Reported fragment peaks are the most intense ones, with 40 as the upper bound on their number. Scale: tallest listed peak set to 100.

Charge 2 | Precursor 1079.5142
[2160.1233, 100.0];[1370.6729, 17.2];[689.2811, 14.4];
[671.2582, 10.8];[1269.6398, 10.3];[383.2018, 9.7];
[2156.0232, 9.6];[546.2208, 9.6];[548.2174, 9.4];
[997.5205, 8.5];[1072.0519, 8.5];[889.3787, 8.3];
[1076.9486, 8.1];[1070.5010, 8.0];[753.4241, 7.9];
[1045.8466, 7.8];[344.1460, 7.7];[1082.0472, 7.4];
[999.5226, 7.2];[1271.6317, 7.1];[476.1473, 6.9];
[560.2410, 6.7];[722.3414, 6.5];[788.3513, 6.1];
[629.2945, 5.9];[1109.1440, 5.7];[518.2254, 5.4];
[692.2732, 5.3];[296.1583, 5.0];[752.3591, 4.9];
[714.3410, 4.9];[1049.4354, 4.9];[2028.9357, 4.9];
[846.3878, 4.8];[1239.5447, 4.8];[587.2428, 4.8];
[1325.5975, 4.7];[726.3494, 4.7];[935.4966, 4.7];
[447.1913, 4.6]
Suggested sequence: VEDMAELTC[+57.0215]LNEASVLHNL
Confidence in the match: 90%
Modified residues: carbamidomethylation on C9
Monoisotopic mass: 2157.0082 Da
Error: +2.6 ppm
Intensity explained: 23%
Backbone bonds with an ion: 7 of 18
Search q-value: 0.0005
Specificity: one end was not made by the enzyme
Order taken from the database: V1-D3, M4-A5, E6-L7, L10-E12, A13-L16, H17-L19
Peak labels: y12+ (1370.6729), y11+ (1269.6398), y3+ (383.2018), b5+ (546.2208), precursor-H2O++ (1070.5010), y7+ (753.4241), b3+ (344.1460), b7+ (788.3513), a5+ (518.2254), b9+ (1049.4354)

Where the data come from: Species of origin: Mus musculus. The sample: material: sperm from caudal epididymis; time: 8 weeks old; multiplexed genotypes: Tmem232 knockout and wild type. The enzyme used for digestion was trypsin. Acquisition instrument: timsTOF Pro. Multiply charged fragments may be listed at their singly charged m/z, since the data were charge-deconvoluted.